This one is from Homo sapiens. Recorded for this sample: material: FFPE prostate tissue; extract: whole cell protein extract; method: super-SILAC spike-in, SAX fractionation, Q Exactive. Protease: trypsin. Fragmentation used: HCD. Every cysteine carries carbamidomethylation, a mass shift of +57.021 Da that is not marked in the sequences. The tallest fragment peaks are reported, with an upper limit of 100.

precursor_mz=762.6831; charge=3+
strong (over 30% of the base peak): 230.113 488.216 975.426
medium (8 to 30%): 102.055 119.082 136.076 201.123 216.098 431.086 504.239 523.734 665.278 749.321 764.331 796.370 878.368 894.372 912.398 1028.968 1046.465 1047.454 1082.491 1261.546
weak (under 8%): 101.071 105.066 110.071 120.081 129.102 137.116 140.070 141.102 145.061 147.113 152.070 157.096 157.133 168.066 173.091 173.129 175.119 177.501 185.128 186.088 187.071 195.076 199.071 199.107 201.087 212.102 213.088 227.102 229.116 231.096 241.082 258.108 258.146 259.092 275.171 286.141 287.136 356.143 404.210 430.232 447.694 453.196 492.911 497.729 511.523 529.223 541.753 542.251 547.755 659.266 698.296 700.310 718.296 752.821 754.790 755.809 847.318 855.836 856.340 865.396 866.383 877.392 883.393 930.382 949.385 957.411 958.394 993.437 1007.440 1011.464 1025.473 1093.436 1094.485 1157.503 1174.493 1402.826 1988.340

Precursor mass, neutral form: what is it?
2285.027 Da [(m/z − 1.00728) × 3].

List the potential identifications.
1. TQPPEEETLSQAPESEEEQK [99%]

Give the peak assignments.
147.113,y1
275.171,y2
404.210,y3
749.321,y6
878.368,y7
975.426,y8
488.216,y8 2+
1046.465,y9
523.734,y9 2+
1261.546,y11
1028.968,y18 2+
230.113,b2
912.398,b8
1025.473,b9
129.102,y1-H2O
258.146,y2-NH3
957.411,y8-H2O
958.394,y8-NH3
1157.503,y10-NH3
212.102,b2-H2O
213.088,b2-NH3
665.278,b6-NH3
894.372,b8-H2O
1094.485,b10-H2O
173.129,int. LS-CO
199.107,int. PE-CO
201.123,int. LS
216.098,int. SQ
227.102,int. PE
231.096,int. ET
241.082,int. EE-H2O
258.108,int. EQ
259.092,int. EE
287.136,int. SQA
356.143,int. PEE
430.232,int. TLSQ
453.196,int. PPEE
101.071,imm(Q)
102.055,imm(E)

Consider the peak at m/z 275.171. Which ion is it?
The peak at m/z 275.171 belongs to y2, i.e. the last 2 residues (QK), charge 1+.

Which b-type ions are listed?
b2, b8 and b9.